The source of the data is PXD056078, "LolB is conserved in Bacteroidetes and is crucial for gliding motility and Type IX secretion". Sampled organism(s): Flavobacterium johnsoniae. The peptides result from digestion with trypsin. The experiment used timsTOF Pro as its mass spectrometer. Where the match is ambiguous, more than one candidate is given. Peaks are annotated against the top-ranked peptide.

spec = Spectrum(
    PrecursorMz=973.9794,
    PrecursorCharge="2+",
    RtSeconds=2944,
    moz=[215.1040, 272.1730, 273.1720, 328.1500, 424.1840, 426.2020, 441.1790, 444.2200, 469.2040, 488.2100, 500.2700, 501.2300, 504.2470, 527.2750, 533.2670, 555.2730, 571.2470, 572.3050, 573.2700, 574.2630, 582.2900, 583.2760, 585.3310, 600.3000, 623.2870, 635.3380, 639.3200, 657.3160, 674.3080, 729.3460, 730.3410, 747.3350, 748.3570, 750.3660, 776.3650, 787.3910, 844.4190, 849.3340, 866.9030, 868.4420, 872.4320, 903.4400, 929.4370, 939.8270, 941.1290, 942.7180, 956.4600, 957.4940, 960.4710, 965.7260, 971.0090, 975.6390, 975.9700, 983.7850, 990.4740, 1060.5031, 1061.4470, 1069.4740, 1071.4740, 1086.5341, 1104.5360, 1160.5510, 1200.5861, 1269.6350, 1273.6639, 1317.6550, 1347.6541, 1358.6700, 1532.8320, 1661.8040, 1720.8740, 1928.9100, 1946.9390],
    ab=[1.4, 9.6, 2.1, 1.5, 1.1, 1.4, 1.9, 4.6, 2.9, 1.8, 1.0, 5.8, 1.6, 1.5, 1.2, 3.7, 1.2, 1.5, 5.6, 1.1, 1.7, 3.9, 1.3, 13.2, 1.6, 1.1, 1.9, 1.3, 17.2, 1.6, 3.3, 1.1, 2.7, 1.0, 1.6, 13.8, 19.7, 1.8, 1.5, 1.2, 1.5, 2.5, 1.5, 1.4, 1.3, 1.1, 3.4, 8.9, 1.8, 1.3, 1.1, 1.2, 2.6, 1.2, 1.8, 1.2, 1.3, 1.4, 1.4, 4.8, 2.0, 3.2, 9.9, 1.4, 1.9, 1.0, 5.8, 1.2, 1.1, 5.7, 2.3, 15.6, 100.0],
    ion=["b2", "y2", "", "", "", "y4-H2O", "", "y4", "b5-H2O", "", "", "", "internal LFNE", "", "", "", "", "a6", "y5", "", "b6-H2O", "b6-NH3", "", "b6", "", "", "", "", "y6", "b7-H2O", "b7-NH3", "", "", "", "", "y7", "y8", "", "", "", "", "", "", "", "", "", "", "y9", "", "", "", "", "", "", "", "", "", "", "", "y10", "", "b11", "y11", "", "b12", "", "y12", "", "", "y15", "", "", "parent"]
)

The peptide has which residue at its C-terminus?
Arginine, i.e. R.

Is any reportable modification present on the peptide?
No modification to report.

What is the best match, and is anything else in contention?
* VDASNLFNEIGLTEGDPR (0.99)

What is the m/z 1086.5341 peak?
At m/z 1086.5341: y10, corresponding to the last 10 residues (EIGLTEGDPR), charge 1+.

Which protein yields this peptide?
TonB-dependent receptor (BKM63_07250, A0A1J7BVF0), residues 834 to 851; number of other genes with the same peptide: 1.